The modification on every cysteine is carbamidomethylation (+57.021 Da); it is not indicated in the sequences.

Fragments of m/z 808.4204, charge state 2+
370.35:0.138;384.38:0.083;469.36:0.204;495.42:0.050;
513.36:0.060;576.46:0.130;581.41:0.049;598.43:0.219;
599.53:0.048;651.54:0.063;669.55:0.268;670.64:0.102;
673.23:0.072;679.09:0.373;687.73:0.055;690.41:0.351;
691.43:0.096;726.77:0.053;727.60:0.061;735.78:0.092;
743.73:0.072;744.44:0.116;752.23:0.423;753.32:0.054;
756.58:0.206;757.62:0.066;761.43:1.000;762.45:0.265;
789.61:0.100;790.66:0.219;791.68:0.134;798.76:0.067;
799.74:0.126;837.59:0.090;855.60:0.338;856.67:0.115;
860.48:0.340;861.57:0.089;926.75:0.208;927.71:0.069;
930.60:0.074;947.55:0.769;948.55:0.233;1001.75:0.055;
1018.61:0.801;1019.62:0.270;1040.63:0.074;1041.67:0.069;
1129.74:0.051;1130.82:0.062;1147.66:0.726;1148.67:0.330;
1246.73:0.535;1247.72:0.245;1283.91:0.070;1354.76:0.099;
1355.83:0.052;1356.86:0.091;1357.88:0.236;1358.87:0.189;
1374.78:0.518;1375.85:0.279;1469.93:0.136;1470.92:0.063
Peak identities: 576.46: y5 | 690.41: y6 | 761.43: y7 | 860.48: y8 | 947.55: y9 | 1018.61: y10 | 1147.66: y11 | 1246.73: y12 | 1374.78: y13 | 752.23: y14++ | 370.35: b3 | 469.36: b4 | 598.43: b5 | 669.55: b6 | 756.58: b7 | 855.60: b8 | 926.75: b9 | 1040.63: b10 | 1283.91: b12 | 1354.76: b13 | 1469.93: b14 | 744.44: y7-NH3 | 930.60: y9-NH3 | 1129.74: y11-H2O | 679.09: y13-H2O++ | 581.41: b5-NH3 | 651.54: b6-H2O | 837.59: b8-H2O | 799.74: p-H2O++ | 599.53: b5 isotope | 670.64: b6 isotope | 691.43: y6 isotope | 757.62: b7 isotope | 762.45: y7 isotope | 856.67: b8 isotope | 861.57: y8 isotope | 927.71: b9 isotope | 948.55: y9 isotope | 1019.62: y10 isotope | 1148.67: y11 isotope | 1247.72: y12 isotope | 1355.83: b13 isotope | 1375.85: y13 isotope | 1470.92: b14 isotope
Top hit: IKQVEASVANNEADK (99%)
Mods: none
Elemental formula: C67H114N20O26
Calculated mass: 1614.8213 Da
Mass error: +3.1 ppm
Explained intensity: 85%
Bonds covered: 13 of 14
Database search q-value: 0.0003
Protein's organism: Bacillus subtilis
Precursor neutral mass: 1614.826 Da
Peptide ends: one end was not made by the enzyme

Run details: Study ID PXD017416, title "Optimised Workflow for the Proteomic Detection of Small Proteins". The sample material stems from Bacillus subtilis subsp. subtilis str. 168. Conditions of this sample: strain: 168 trp+; material: cells (intracellular proteins); extract: Arg-C digest; method: LTQ Orbitrap Elite, CID. Fragment ions were generated by CID. Expect fragment mass errors of up to 0.5 m/z.